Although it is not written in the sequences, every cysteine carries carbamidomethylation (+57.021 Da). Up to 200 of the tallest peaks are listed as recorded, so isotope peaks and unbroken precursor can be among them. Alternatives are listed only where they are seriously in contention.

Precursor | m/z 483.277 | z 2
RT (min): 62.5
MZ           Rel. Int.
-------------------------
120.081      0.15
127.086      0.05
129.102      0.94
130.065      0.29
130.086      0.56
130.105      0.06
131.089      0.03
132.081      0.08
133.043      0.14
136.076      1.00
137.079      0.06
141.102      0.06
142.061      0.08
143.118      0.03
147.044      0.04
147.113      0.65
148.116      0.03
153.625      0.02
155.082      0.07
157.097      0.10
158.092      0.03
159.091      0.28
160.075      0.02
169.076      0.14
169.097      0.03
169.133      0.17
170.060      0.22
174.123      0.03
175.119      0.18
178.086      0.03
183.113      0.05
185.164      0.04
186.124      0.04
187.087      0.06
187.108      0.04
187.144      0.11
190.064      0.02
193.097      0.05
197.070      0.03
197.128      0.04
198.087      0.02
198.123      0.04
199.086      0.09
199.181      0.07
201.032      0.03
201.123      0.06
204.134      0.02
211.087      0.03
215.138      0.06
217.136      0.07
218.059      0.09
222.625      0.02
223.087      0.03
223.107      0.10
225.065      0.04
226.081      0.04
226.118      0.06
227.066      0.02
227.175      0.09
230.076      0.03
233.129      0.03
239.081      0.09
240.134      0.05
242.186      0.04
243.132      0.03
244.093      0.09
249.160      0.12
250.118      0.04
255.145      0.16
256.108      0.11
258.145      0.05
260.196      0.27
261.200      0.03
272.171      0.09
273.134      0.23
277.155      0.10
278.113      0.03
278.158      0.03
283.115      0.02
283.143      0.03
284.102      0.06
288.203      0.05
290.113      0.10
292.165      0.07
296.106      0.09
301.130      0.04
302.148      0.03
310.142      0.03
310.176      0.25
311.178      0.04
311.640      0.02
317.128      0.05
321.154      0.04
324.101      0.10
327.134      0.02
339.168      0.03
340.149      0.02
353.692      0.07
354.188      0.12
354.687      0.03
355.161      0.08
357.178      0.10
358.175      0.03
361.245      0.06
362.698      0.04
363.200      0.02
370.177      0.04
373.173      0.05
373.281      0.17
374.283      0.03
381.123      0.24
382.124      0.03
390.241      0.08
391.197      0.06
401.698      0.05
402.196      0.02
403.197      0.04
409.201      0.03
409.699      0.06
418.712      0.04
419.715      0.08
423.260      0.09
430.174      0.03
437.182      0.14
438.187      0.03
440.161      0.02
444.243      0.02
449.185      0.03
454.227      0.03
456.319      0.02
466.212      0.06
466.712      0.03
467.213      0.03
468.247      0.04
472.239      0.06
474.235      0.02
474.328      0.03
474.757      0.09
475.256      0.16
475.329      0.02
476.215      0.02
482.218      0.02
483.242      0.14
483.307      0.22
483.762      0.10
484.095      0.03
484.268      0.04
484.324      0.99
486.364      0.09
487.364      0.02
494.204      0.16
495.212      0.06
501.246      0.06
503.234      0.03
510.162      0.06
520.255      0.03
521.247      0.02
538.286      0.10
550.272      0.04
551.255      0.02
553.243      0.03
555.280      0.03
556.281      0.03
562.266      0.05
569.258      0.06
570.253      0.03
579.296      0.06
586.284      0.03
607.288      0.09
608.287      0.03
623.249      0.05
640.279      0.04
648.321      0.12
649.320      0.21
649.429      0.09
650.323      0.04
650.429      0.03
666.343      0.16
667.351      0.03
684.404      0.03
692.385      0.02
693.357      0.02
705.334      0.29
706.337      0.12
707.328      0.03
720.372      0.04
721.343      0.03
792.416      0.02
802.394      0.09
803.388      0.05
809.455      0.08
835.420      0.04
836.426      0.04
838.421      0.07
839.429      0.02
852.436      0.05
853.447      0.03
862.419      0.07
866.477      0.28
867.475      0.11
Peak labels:
147.113  y1+ +K
260.196  y2+ +L
373.281  y3+ +L
486.364  y4+ +I
649.429  y5+ +Y
809.455  y6+ +C
866.477  y7+ +G
157.097  b2+ +VG
317.128  b3+ +C
130.086  y1-NH3+
242.186  y2-H2O+
129.102  a2+
381.123  int(GCY)
390.241  int(YIL)
437.182  int(CYI)
494.204  int(GCYI)
550.272  int(CYIL)
133.043  Imm-C(cam)
136.076  Imm-Y
130.105  a2+ M+1
131.089  y1-NH3+ M+1
137.079  Imm-Y M+1
148.116  y1+ M+1
261.200  y2+ M+1
374.283  y3+ M+1
382.124  int(GCY) M+1
438.187  int(CYI) M+1
487.364  y4+ M+1
495.212  int(GCYI) M+1
650.429  y5+ M+1
867.475  y7+ M+1
Proposed sequence: VGCYILLK
Match confidence: 0.99
Competing matches: -
Chemical formula: C45H76N10O11S; Calculated mass: 964.5416 Da; Explained intensity: 32%; Cleavages seen: 7 of 7; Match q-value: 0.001; Observed mass: 964.539 Da

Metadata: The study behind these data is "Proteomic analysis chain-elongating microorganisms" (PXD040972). Experimental condition: organism: Clostridium kluyveri-dominated enrichment culture; material: cell pellet; medium: mineral medium. Digested with trypsin. Recorded with HCD fragmentation (instrument: Q Exactive).